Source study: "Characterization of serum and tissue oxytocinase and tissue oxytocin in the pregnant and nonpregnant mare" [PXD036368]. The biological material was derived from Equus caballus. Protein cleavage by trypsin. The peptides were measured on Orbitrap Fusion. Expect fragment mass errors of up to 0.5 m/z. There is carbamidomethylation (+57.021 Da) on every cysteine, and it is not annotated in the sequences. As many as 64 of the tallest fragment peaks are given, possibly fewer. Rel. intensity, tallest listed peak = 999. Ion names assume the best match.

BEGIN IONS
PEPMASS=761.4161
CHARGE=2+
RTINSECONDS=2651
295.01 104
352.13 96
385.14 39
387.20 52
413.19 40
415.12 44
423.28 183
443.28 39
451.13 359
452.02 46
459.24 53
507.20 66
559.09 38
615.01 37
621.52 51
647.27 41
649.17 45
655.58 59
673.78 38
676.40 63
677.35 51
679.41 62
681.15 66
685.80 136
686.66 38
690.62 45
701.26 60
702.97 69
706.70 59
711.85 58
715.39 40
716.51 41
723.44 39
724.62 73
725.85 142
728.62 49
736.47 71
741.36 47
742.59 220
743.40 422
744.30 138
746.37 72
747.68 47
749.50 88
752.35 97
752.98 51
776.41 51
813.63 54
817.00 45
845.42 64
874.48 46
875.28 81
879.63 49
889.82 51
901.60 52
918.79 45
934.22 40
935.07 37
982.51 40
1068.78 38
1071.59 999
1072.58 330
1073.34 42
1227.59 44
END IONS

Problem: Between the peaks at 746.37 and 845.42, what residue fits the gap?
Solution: Delta = 99.05; match: valine (V) (residue mass 99.07).

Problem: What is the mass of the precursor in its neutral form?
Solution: By the relation M = (m/z − 1.00728) × 2, M is 1520.818 Da.

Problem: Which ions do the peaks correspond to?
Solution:
507.20	y4
677.35	y6 +AV
776.41	y7 +V
875.28	y8 +V
1071.59	y10 +PV
1227.59	y12 +GV
295.01	b2 +M(ox)F
352.13	b3 +G
451.13	b4 +V
647.27	b6 +PV
746.37	b7 +V
845.42	b8 +V
423.28	a4
752.35	precursor-H2O²⁺
452.02	b4 isotope
1072.58	y10 isotope

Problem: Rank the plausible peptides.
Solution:
#1 M(ox)FGVPVVVAVNAFR (prob. 0.99)

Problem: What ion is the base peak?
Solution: The signal at m/z 1071.59 corresponds to y10, namely the last 10 residues (PVVVAVNAFR), charge 1+.

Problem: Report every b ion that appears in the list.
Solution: b2, b3, b4, b6, b7 and b8.

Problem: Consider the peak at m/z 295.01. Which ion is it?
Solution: mz=295.01; ion=b2; description=the first 2 residues (MF), charge 1+

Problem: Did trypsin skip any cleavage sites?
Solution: There are none.